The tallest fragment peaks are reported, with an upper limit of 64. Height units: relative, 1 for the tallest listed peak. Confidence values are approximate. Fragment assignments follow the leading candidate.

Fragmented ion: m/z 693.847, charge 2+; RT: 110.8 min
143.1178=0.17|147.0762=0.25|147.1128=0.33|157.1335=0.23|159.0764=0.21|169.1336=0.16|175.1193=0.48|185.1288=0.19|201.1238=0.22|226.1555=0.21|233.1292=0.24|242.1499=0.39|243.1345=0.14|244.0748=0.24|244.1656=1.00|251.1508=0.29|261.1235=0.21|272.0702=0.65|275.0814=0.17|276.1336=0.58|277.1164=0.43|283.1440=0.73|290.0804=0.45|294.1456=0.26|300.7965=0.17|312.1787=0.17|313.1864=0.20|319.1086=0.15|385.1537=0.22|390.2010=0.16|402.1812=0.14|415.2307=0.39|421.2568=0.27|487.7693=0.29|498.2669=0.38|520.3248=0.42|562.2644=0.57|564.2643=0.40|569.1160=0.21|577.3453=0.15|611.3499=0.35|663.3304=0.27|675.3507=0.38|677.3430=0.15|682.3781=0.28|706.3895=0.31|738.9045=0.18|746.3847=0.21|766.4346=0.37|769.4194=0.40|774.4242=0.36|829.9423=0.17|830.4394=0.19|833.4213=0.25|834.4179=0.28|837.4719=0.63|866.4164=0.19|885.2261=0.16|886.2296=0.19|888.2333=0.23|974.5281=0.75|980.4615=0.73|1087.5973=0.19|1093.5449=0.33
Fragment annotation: 294.1456 y2+ +QF, 251.1508 b2+ +HL, 421.2568 b4+ +GI, 520.3248 b5+ +V, 577.3453 b6+ +G, 706.3895 b7+ +E, 866.4164 b8+ +C[Carbamidomethyl], 980.4615 b9+ +N, 1093.5449 b10+ +I, 276.1336 y2-H2O+, 277.1164 y2-NH3+, 390.2010 y3-NH3+
Proposed peptide: HLGIVGEC[Carbamidomethyl]NIQF
Confidence in the match: near certain
Modifications: carbamidomethylation on C8 | Bond coverage: 8 of 11 | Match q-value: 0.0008 | Organism: Rattus norvegicus | Precursor neutral mass: 1385.679 Da | Peptide ends: one end was not made by the enzyme | Stretches of unproven order: H1-L2, G3-I4, Q11-F12

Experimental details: Species sampled: Rattus norvegicus. Peptides were generated by digestion with trypsin. Peptides were fragmented with HCD and the spectra were recorded on Q Exactive.